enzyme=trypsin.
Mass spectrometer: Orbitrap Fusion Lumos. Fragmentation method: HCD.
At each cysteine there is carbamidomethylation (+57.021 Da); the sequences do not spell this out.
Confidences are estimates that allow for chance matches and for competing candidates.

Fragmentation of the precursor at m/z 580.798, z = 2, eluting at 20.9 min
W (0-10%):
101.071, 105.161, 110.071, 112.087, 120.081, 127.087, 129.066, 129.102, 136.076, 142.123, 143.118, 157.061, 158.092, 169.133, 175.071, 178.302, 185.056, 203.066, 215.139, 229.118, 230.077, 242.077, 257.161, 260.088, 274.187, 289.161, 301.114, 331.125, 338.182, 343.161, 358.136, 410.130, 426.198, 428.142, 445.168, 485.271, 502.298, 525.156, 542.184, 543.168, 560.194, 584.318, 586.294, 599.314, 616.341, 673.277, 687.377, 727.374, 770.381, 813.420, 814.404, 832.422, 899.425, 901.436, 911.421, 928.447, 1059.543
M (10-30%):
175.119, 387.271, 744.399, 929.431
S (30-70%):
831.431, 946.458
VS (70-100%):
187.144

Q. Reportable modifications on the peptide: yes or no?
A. Yes, it bears deamidation on N3.

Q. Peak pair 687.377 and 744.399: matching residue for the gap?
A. That is a gap of 57.022, so it matches glycine (G) (residue mass 57.021).

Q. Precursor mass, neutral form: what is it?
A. 1159.581 Da. Working: subtract the proton mass 1.00728 from the m/z, then multiply by 2.

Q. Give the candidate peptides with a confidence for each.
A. TLN[+0.9840]SGANDIVR
Reliability: near certain, 99%

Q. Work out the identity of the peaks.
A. {"int GA-CO": 101.071, "imm(R-NH3)": 112.087, "int GA": 129.066, "y(1)-NH3": 158.092, "int N[+0.9840]S-CO": 175.071, "y(1)": 175.119, "int N[+0.9840]S-H2O": 185.056, "a(2)": 187.144, "int N[+0.9840]S": 203.066, "b(2)": 215.139, "int LN[+0.9840]": 229.118, "int ND": 230.077, "int N[+0.9840]SG-H2O": 242.077, "y(2)-NH3": 257.161, "int N[+0.9840]SG": 260.088, "y(2)": 274.187, "int AND": 301.114, "int N[+0.9840]SGA": 331.125, "int NDI": 343.161, "int GAND": 358.136, "y(3)": 387.271, "y(4)-NH3": 485.271, "y(4)": 502.298, "y(5)-NH3": 599.314, "y(5)": 616.341, "y(6)": 687.377, "y(7)-NH3": 727.374, "y(7)": 744.399, "y(8)-H2O": 813.420, "y(8)-NH3": 814.404, "y(8)": 831.431, "y(9)-H2O": 928.447, "y(9)-NH3": 929.431, "y(9)": 946.458, "y(10)": 1059.543}